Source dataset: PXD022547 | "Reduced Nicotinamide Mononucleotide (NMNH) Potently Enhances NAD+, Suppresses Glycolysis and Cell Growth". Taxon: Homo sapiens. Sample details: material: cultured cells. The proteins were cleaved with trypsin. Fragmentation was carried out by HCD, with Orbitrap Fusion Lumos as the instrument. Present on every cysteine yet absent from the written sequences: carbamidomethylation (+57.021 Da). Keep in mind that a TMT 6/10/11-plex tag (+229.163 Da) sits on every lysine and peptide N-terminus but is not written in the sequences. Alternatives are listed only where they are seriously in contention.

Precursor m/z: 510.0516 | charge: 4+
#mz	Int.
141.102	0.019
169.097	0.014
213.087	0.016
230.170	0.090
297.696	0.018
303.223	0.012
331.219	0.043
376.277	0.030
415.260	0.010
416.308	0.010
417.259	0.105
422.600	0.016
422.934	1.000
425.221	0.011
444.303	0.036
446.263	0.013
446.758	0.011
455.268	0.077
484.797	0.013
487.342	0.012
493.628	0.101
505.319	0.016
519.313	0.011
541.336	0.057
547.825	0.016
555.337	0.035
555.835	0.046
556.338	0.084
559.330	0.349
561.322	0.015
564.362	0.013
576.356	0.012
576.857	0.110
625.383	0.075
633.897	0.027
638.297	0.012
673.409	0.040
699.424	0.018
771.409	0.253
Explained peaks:
* 141.102 = int(PA-CO)
* 169.097 = int(PA)
* 213.087 = int(DP)
* 230.170 = cleaved tag
* 303.223 = a1
* 331.219 = b1
* 376.277 = y1
* 415.260 = y5 2+
* 416.308 = a2
* 422.934 = y9 3+
* 444.303 = b2
* 484.797 = y6-NH3 2+
* 493.628 = y11 3+
* 505.319 = y2
* 541.336 = y7-NH3 2+
* 559.330 = b3
* 576.356 = y3
* 576.857 = y8-NH3 2+
* 625.383 = y9-NH3 2+
* 633.897 = y9 2+
* 673.409 = y4
* 771.409 = b5
Assignment: TLDPDPAIRRPAEK
Confidence: 99%
Elemental formula: C84[13C]8H155N23[15N]2O26
Error: -0.6 ppm
Bonds covered: 9 of 13
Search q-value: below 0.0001
Source protein: Exportin-2 (CSE1L, P55060)
Position in protein: 18-31
Species: Homo sapiens
Precursor neutral mass: 2036.177 Da
Order taken from the database: P4-D5, P6-R9